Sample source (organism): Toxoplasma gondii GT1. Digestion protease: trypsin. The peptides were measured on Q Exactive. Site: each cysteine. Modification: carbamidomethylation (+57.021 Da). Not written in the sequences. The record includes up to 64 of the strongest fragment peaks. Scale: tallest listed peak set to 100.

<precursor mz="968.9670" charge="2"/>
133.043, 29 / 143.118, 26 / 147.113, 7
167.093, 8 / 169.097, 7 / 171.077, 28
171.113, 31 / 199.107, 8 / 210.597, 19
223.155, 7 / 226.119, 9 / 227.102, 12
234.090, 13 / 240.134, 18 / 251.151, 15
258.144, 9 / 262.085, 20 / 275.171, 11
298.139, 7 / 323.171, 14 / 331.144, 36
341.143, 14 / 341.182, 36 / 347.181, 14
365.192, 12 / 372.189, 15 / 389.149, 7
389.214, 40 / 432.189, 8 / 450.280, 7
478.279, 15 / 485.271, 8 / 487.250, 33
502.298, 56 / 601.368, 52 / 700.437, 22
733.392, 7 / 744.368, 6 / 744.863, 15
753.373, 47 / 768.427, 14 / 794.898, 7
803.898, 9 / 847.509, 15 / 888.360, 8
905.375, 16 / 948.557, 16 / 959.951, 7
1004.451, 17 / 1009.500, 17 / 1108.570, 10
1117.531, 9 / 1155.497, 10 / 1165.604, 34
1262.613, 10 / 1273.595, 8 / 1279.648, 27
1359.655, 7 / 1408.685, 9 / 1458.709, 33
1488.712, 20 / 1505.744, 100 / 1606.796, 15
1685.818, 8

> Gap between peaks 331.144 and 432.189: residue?
The gap amounts to 101.045; the matching residue is threonine (T) at residue mass 101.048.

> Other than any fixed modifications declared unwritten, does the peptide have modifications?
No, none to report.

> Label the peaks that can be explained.
147.113 (y1), 275.171 (y2), 389.214 (y3), 502.298 (y4), 601.368 (y5), 700.437 (y6), 847.509 (y7), 948.557 (y8), 1108.570 (y9), 1165.604 (y10), 1279.648 (y11), 1408.685 (y12), 1505.744 (y13), 753.373 (y13 2+), 1606.796 (y14), 803.898 (y14 2+), 171.113 (b2), 331.144 (b3), 432.189 (b4), 258.144 (y2-NH3), 372.189 (y3-NH3), 485.271 (y4-NH3), 1262.613 (y11-NH3), 1488.712 (y13-NH3), 744.368 (y13-H2O 2+), 744.863 (y13-NH3 2+), 794.898 (y14-H2O 2+), 143.118 (a2), 959.951 (p-H2O 2+), 199.107 (internal-TP), 227.102 (internal-PE), 234.090 (internal-CT-CO), 262.085 (internal-CT), 341.143 (internal-PEN), 133.043 (immonium C(cam))

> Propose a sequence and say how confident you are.
AVCTPENGCTFVVLNQK
Confidence in the match: confident, 99%